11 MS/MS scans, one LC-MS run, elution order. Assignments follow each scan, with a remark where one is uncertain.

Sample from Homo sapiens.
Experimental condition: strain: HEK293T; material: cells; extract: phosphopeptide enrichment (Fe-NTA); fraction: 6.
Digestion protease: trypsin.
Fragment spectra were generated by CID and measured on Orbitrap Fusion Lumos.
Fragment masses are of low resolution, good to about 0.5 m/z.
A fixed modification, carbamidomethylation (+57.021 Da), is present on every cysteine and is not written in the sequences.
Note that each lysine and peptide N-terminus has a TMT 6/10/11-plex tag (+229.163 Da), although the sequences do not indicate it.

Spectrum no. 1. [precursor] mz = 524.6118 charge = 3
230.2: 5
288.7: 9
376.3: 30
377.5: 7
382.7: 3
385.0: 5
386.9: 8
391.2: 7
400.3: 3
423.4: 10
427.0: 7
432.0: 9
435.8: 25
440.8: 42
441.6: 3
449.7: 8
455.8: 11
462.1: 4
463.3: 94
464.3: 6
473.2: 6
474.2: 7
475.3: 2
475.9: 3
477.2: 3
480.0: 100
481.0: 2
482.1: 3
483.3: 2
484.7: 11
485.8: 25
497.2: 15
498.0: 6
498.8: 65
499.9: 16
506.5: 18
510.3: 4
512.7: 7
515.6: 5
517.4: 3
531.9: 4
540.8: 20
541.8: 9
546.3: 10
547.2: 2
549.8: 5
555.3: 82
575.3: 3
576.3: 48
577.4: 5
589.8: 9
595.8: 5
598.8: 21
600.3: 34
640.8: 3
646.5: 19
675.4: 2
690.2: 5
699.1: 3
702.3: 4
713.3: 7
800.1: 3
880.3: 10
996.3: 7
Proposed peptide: MANS(ph)SPVLSK - low / MANSS(ph)PVLSK - low
Same sequence; the site is what is uncertain.
Protein: Pre-mRNA-splicing factor CWC25 homolog (CWC25, Q9NXE8)
Annotated peaks for the leading candidate:
ion	m/z
y1	376.3
y2	463.3
y3	576.3
y3^2	288.7
y4	675.4
y5^2	386.9
b3	546.3
b4	713.3
b7	996.3
b7^2	498.8
b8^2	555.3
b9^2	598.8
b5-H3PO4	702.3
b6-NH3	880.3
b6-H3PO4^2	400.3
b8-H3PO4^2	506.5
b9-H3PO4^2	549.8
b9-H2O^2	589.8
y1+i	377.5
y2+i	464.3
b3+i	547.2
y3+i	577.4

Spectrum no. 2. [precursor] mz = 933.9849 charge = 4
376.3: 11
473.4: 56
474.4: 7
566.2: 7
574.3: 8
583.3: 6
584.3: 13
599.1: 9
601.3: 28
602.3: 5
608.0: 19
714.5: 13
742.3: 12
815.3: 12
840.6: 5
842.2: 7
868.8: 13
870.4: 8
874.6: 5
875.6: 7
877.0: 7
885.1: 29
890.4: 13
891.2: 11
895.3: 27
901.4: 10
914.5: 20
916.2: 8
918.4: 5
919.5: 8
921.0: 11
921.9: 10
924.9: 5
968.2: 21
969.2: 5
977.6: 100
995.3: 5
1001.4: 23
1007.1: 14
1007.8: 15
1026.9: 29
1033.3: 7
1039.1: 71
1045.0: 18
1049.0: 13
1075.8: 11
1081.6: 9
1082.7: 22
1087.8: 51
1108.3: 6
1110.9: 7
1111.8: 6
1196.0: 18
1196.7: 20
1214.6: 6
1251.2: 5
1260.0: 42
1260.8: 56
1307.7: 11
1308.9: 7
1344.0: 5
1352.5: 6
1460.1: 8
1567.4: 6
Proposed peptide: QTDPSTPQQESSKPLGGIQPSS(ph)QTIQPK via the M+1 peak - high
Theoretical neutral mass: 3730.9387 Da
Annotated peaks:
ion	m/z
y1	376.3
y2	473.4
y3	601.3
y4	714.5
y18^2	1196.0
y19^2	1260.8
b3	574.3
y3-H2O	583.3
y3-NH3	584.3
b15-H2O^2	1033.3
y2+i	474.4
y3+i	602.3

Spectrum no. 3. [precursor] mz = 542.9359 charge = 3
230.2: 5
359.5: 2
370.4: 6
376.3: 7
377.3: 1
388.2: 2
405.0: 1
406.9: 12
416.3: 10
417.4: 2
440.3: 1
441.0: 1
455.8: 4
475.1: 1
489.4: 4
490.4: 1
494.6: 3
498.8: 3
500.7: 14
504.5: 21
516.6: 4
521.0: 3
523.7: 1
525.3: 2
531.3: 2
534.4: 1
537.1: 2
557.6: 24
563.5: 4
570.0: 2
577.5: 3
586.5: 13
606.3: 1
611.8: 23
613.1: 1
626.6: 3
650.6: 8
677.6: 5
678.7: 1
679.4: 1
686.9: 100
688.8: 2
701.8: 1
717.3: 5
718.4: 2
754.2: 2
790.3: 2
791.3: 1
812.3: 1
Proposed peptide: Y(ph)LY(ph)PDIPK - low
Annotated peaks:
ion	m/z
y1	376.3
y3	586.5
b7^2	626.6
y1+i	377.3

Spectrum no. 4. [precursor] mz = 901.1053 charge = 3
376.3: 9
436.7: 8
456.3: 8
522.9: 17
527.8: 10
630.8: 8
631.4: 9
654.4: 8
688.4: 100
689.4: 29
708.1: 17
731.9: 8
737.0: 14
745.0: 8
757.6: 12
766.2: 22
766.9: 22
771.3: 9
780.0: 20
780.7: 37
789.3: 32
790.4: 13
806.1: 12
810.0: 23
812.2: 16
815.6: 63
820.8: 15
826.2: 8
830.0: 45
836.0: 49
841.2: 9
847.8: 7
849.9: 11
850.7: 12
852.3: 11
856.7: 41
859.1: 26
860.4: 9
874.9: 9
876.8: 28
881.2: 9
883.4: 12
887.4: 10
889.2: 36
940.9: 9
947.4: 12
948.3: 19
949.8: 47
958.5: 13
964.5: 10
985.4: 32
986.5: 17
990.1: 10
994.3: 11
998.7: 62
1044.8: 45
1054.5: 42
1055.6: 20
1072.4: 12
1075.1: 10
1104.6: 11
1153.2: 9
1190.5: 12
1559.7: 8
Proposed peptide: S(ph)PHQLLSPSSFS(ph)PSATPSQK - low / S(ph)PHQLLSPSS(ph)FSPSATPSQK - very low / S(ph)PHQLLS(ph)PSSFSPSATPSQK - very low / S(ph)PHQLLSPS(ph)SFSPSATPSQK - very low
Same sequence; the site is what is uncertain.
Protein: DNA polymerase alpha subunit B (POLA2, Q14181)
Annotated peaks for the leading candidate:
ion	m/z
y1	376.3
y4	688.4
y5	789.3
y6	860.4
y7	947.4
y8	1044.8
y8^2	522.9
y12^2	766.9
y13^2	815.6
y14^2	859.1
y18^2	1104.6
y19^2	1153.2
b3	631.4
b5^2	436.7
b6	985.4
b7	1072.4
y5-H2O	771.3
y10-H3PO4^2	630.8
y14-H3PO4^2	810.0
y14-H2O^2	849.9
b6-H3PO4	887.4
b7-H2O	1054.5
b12-H3PO4	1559.7
b12-H3PO4^2	780.7
b16-H3PO4^2	958.5
b11-H2O^2 or y18^3	737.0
y4+i	689.4
y5+i	790.4
b6+i	986.5
b7-H2O+i	1055.6

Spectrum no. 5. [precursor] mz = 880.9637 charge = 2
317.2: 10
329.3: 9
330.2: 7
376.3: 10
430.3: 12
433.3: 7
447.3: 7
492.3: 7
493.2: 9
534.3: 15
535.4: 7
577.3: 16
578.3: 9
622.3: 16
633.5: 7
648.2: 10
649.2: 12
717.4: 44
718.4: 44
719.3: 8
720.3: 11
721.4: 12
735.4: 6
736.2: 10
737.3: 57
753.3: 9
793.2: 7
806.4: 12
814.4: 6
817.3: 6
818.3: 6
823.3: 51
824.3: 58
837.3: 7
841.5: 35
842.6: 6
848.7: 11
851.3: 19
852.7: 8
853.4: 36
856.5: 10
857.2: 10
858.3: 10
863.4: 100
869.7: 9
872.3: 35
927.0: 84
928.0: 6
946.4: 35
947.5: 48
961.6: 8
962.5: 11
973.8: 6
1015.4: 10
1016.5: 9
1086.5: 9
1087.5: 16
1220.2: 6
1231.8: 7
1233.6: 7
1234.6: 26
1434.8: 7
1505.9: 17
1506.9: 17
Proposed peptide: SIFAS(ph)PESVTGK - moderate / SIFASPES(ph)VTGK - very low
Same sequence; the site is what is uncertain.
Protein: Survival of motor neuron-related-splicing factor 30 (SMNDC1, O75940)
Annotated peaks for the leading candidate:
ion	m/z
y1	376.3
y2	433.3
y3	534.3
y4	633.5
y5	720.3
y7	946.4
b1	317.2
b2	430.3
b3	577.3
y8-H3PO4	1015.4
y9-H3PO4	1086.5
y10-H3PO4	1233.6
b5-H3PO4	717.4
b6-H3PO4	814.4
prec-H2O^2	872.3
y3+i	535.4

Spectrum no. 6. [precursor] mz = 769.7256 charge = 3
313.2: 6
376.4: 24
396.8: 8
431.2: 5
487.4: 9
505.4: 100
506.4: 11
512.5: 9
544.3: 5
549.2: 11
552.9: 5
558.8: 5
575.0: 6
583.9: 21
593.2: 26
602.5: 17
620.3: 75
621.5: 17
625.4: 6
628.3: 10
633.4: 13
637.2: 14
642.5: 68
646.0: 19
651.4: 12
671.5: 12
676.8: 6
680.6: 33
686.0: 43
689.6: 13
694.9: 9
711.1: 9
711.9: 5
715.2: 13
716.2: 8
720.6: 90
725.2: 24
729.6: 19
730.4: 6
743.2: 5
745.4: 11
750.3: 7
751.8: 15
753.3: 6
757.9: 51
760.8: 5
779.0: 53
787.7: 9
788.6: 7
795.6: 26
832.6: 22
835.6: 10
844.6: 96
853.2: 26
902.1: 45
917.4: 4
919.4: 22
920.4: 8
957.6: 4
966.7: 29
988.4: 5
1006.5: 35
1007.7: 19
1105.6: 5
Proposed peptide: RGSISSMSS(ph)VSSVLDEK - low / RGSISSMS(ph)SVSSVLDEK - very low / RGS(ph)ISSMSSVSSVLDEK - very low / RGSISS(ph)MSSVSSVLDEK - very low
Same sequence; the site is what is uncertain.
Protein: Rabenosyn-5 (RBSN, Q9H1K0)
Annotated peaks for the leading candidate:
ion	m/z
y1	376.4
y2	505.4
y3	620.3
y5	832.6
y6	919.4
y7	1006.5
y8	1105.6
y9^2	637.2
y10^2	680.6
b10^2	651.4
b11^2	694.9
b13^2	787.7
b14^2	844.6
b15^2	902.1
b16^2	966.7
y2-H2O	487.4
y10-H2O^2	671.5
b4-H2O	625.4
b9-H3PO4^2	552.9
b10-H2O^2	642.5
b11-H3PO4^2	646.0
b11-H2O^2	686.0
b12-H3PO4^2	689.6
b13-H2O^2	779.0
b14-H3PO4^2	795.6
b14-H2O^2	835.6
b15-H3PO4^2	853.2
b16-H3PO4^2	917.4
b16-H2O^2	957.6
y2+i	506.4
y3+i	621.5
y6+i	920.4
y7+i	1007.7

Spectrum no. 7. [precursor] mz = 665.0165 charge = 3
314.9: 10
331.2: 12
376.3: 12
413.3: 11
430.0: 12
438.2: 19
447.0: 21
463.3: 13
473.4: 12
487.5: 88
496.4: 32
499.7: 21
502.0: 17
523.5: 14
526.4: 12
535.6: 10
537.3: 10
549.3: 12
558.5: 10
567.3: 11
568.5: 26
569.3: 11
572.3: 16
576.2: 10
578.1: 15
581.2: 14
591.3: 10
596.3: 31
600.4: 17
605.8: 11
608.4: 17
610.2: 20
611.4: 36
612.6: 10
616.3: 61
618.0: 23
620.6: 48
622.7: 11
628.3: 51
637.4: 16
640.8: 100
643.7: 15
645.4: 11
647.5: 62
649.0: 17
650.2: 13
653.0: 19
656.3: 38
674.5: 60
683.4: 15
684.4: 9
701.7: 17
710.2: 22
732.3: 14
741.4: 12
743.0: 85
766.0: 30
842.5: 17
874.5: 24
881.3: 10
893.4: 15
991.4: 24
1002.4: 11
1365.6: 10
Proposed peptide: TVS(ph)PPTVCTIPTVVGR - high / T(ph)VSPPTVCTIPTVVGR - very low
Same sequence; the site is what is uncertain.
Theoretical neutral mass: 1992.0318 Da
Precursor mass error: -2.1 ppm
Protein: Poly(A) polymerase gamma (PAPOLG, Q9BWT3)
Annotated peaks for the leading candidate:
ion	m/z
y6	628.3
y6^2	314.9
y7	741.4
y8	842.5
y9	1002.4
y9^2	502.0
b7	991.4
b7^2	496.4
b8^2	576.2
b10	1365.6
b11^2	732.3
b14^2	881.3
b4-H3PO4	596.3
b6-H2O	874.5
b7-H3PO4	893.4
b8-H2O^2	567.3
b9-H3PO4^2	578.1
b9-H2O^2	618.0
b10-H2O^2	674.5
y3 or b1	331.2

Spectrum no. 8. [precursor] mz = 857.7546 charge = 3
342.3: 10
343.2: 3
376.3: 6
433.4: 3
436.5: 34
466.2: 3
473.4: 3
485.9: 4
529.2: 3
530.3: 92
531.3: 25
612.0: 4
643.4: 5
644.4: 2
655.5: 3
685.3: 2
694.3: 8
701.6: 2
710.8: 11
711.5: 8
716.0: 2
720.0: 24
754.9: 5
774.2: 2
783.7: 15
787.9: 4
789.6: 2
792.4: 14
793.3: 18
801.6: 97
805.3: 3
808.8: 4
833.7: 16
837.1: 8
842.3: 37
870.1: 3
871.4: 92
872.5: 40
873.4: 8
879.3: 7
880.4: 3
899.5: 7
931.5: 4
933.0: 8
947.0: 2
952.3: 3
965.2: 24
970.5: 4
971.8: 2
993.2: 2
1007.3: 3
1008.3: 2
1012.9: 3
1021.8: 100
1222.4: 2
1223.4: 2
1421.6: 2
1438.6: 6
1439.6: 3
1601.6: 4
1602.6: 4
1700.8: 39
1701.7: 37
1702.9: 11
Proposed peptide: SS(ph)PLGQNDNSEYVPMLPGK - high / S(ph)SPLGQNDNSEYVPMLPGK - very low
Same sequence; the site is what is uncertain.
Theoretical neutral mass: 2570.2494 Da
Precursor mass error: -2.9 ppm
Protein: Insulin receptor substrate 4 (IRS4, O14654)
Annotated peaks for the leading candidate:
ion	m/z
y1	376.3
y2	433.4
y3	530.3
y4	643.4
y6	871.4
y6^2	436.5
y7	970.5
y7^2	485.9
b4	694.3
b6	879.3
b7	993.2
b9	1222.4
b9^2	612.0
b11	1438.6
b11^2	720.0
b12	1601.6
b12^2	801.6
b13	1700.8
b14^2	899.5
b15^2	965.2
b16^2	1021.8
b2-H2O	466.2
b11-NH3	1421.6
b11-H2O^2	710.8
b12-H2O^2	792.4
b13-H3PO4	1602.6
y3+i	531.3
y4+i	644.4
y6+i	872.5
b6+i	880.4
b9+i	1223.4
b11+i	1439.6
b13+i	1701.7

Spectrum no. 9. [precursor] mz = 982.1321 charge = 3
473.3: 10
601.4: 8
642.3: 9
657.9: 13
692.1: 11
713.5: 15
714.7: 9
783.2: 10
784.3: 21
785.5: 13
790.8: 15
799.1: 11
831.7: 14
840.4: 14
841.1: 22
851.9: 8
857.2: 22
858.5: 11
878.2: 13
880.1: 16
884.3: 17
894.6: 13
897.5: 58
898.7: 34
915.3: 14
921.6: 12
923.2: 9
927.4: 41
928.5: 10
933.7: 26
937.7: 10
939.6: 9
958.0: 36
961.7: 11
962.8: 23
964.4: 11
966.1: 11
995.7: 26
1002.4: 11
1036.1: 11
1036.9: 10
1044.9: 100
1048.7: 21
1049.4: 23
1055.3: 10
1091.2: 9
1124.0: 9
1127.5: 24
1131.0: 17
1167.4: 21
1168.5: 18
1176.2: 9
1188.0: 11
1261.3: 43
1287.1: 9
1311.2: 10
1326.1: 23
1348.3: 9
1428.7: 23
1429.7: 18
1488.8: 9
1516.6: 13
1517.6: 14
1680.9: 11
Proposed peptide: IVTVAAISQDSNPAT(ph)PNVSTNMEEF - high
Theoretical neutral mass: 2943.3776 Da
Precursor mass error: -1.1 ppm
Protein: Transcription factor Sp4 (SP4, Q02446)
Annotated peaks:
ion	m/z
y7	857.2
y10	1167.4
y11	1348.3
y13	1516.6
b4	642.3
b5	713.5
b6	784.3
b7	897.5
b12	1428.7
b14^2	799.1
b18^2	1044.9
b22^2	1261.3
b15-H3PO4^2	840.4
b18-H3PO4^2	995.7
b6+i	785.5
y10+i	1168.5
b12+i	1429.7
y13+i	1517.6

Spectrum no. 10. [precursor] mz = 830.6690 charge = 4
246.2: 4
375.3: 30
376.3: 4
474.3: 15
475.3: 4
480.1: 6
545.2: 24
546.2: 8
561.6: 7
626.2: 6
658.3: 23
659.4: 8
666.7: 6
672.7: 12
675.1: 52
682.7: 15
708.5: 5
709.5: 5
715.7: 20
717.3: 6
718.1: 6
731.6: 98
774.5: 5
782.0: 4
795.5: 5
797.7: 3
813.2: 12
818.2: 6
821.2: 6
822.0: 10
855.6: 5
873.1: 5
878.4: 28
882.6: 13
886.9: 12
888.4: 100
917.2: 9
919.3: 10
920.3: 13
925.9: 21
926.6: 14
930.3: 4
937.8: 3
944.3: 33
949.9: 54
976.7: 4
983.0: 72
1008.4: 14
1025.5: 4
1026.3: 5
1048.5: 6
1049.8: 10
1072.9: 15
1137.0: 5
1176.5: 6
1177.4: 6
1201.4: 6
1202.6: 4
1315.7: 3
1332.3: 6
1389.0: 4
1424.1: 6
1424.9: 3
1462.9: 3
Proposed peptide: APLHNLT(ph)YELPTLNQEQENFLAVEAR - moderate / APLHNLTY(ph)ELPTLNQEQENFLAVEAR - very low
Same sequence; the site is what is uncertain.
Protein: Mis18-binding protein 1 (MIS18BP1, Q6P0N0)
Annotated peaks for the leading candidate:
ion	m/z
y2	246.2
y3	375.3
y4	474.3
y5	545.2
y6	658.3
y8	919.3
y9	1048.5
y10	1176.5
y12^2	717.3
y13^2	774.5
b9^2	675.1
b10^2	731.6
b13^2	886.9
b14^2	944.3
b15^2	1008.4
b16^2	1072.9
y14-H2O^2	822.0
b8-H3PO4^2	561.6
b10-H3PO4^2	682.7
b13-NH3^2 or b13-H2O^2	878.4
y3+i	376.3
y4+i	475.3
y5+i	546.2
y6+i	659.4

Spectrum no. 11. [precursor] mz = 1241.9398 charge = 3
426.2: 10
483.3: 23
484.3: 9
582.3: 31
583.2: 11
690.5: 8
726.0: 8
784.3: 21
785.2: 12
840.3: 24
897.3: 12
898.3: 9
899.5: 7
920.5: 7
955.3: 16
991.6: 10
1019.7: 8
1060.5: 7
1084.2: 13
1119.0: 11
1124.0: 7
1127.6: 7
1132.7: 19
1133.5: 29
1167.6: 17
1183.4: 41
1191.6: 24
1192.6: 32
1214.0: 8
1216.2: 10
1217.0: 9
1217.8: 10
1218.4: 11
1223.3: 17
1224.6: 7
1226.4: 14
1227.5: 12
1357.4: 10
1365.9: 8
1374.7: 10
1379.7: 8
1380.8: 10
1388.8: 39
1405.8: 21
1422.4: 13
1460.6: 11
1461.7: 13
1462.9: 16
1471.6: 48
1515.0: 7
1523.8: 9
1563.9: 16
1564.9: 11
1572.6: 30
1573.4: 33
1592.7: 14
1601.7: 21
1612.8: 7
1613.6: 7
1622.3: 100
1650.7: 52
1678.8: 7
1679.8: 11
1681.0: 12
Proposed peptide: ILHTLLASGEDALDFT(ph)QESEPSYISDVGPPGR - moderate / ILHTLLASGEDALDFTQES(ph)EPSYISDVGPPGR - very low / ILHTLLASGEDALDFTQESEPS(ph)YISDVGPPGR - very low
Same sequence; the site is what is uncertain.
Protein: Nuclear pore complex protein Nup93 (NUP93, Q8N1F7)
Annotated peaks for the leading candidate:
ion	m/z
y4	426.2
y5	483.3
y6	582.3
y8	784.3
y9	897.3
y10	1060.5
y14	1460.6
b6	920.5
b7	991.6
b11	1379.7
b11^2	690.5
b12^2	726.0
b13	1563.9
b14	1678.8
b14^2	840.3
b18^2	1132.7
b16-H3PO4^2	955.3
b19-H3PO4^2	1127.6
b20-H3PO4^2	1191.6
b24-H2O^2	1461.7
b27-H3PO4^2 or y15-NH3	1572.6
y5+i	484.3
y6+i	583.2
y8+i	785.2
y9+i	898.3
b13+i	1564.9